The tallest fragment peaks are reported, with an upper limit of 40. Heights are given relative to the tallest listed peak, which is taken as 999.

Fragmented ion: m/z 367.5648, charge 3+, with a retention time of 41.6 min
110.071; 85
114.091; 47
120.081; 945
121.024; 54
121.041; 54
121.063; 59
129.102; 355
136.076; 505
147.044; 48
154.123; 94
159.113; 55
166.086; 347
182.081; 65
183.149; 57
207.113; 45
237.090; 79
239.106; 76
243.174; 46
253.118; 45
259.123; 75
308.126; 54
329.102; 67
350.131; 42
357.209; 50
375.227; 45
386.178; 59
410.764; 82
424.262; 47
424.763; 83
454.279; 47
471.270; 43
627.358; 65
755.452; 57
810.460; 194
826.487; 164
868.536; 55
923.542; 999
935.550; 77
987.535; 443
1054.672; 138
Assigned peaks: 114.091 y1-H2O; 386.178 b3; 627.358 b5; 755.452 b6; 868.536 b7
Suggested sequence: DRNIKKITL (confidence 0.90)
Elemental formula: C48H89N15O14
Bond coverage: 4 of 8
Protein: SEC23-interacting protein (SEC23IP, Q9Y6Y8)
Position in protein: 514-522
Organism: Homo sapiens

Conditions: Species of origin: Homo sapiens. Recorded for this sample: material: primary tumor tissue (colon); clinical group: colorectal adenocarcinoma; extract: HLA class I peptides (W6/32 immunoprecipitation). Proteolytic digestion was not part of the sample preparation. Run on Orbitrap Ascend.